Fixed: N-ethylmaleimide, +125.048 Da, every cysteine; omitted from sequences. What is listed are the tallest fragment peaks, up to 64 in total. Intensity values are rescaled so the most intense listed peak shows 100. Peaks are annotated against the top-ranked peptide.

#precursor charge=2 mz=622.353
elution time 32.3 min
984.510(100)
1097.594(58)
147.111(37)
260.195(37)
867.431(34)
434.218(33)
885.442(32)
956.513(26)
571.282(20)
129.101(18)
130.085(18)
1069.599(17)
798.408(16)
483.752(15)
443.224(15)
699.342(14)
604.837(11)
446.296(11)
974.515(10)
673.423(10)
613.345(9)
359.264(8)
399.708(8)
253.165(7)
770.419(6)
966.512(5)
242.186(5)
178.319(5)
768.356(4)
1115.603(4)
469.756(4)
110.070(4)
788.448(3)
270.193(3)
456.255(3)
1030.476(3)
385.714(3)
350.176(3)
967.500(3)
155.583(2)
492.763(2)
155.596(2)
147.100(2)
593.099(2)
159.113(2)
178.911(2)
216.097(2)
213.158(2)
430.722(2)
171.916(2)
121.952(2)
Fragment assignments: 147.111 is y1 +K | 260.195 is y2 +I | 359.264 is y3 +V | 446.296 is y4 +S | 673.423 is y6 +QV | 788.448 is y7 +D | 974.515 is y9 +GE | 270.193 is b2 +LR | 456.255 is b4 +GE | 571.282 is b5 +D | 699.342 is b6 +Q | 350.176 is b6++ | 798.408 is b7 +V | 399.708 is b7++ | 885.442 is b8 +S | 443.224 is b8++ | 984.510 is b9 +V | 492.763 is b9++ | 1097.594 is b10 +I | 129.101 is y1-H2O | 130.085 is y1-NH3 | 242.186 is y2-H2O | 253.165 is b2-NH3 | 867.431 is b8-H2O | 434.218 is b8-H2O++ | 483.752 is b9-H2O++ | 770.419 is a7 | 956.513 is a9 | 1069.599 is a10 | 613.345 is p-H2O++ | 213.158 is VI internal
Suggested sequence: LRGEDQVSVIK
ID confidence: almost certain
PTMs: none; Calculated monoisotopic mass: 1242.6932 Da; Explained intensity: 90%; Bonds covered: 8 of 10; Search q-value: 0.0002; Species: Rhodotorula toruloides; Observed mass: 1242.691 Da; Stretches of unproven order: L1-R2, G3-E4

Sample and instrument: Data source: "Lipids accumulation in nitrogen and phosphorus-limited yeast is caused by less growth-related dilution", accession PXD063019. The study's record names Yarrowia lipolytica and Rhodotorula toruloides. Experimental condition: strain: IFO0880; material: cells; method: label-free data-dependent acquisition, Orbitrap Fusion Lumos. Digestion enzyme: trypsin. Dissociation method: HCD.